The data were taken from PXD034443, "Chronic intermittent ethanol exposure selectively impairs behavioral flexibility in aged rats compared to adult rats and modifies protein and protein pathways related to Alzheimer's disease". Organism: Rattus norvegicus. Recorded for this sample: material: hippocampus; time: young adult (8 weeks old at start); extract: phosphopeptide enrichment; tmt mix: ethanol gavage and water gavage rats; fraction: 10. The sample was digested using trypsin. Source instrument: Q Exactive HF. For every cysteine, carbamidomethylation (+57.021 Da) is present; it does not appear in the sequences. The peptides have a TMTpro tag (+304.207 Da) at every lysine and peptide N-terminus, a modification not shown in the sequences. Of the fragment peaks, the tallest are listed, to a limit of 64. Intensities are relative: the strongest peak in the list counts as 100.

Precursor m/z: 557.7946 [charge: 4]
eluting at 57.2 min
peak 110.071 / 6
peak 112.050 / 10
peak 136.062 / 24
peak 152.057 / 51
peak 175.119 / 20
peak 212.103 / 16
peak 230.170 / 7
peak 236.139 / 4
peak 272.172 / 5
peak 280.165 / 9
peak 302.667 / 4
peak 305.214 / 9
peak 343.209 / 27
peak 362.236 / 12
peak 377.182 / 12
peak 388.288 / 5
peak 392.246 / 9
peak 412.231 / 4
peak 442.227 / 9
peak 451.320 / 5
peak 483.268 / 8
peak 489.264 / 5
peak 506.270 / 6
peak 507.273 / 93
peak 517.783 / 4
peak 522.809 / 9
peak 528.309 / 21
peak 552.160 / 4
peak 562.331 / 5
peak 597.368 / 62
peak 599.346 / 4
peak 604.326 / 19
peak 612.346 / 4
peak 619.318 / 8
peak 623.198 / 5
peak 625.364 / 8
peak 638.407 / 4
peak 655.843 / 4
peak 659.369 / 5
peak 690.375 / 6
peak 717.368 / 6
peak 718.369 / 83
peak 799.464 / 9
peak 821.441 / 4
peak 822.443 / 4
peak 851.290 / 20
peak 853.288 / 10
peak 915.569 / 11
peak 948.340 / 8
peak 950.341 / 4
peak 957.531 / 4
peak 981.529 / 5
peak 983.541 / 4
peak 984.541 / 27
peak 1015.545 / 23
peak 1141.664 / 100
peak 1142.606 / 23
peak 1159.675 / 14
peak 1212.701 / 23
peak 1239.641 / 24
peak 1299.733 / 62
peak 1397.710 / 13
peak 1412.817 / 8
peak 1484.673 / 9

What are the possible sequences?
1) SDPNLSAPEKAS[+79.9663]PAR	99%

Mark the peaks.
175.119  y1
212.103  int. PN
305.214  intact tag
343.209  y3
392.246  b1
412.231  y4-H3PO4
483.268  y5-H3PO4
489.264  b2-H2O
507.273  b2
522.809  y7-H3PO4²⁺
604.326  b3
655.843  y9²⁺
690.375  a4
718.369  b4
915.569  y6-H3PO4
1141.664  y8-H3PO4
1212.701  y9-H3PO4
1239.641  y8
1299.733  y10-H3PO4
1397.710  y10
1412.817  y11-H3PO4

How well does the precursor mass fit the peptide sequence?
The mass error is -0.1 ppm, as the calculated m/z is 557.7947.

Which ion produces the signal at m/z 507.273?
The signal at m/z 507.273 corresponds to b2, namely the first 2 residues (SD), charge 1+.

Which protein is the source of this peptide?
Dedicator of cytokinesis 4 (Dock4, A0ABK0M0Z5), residues 1749 to 1763.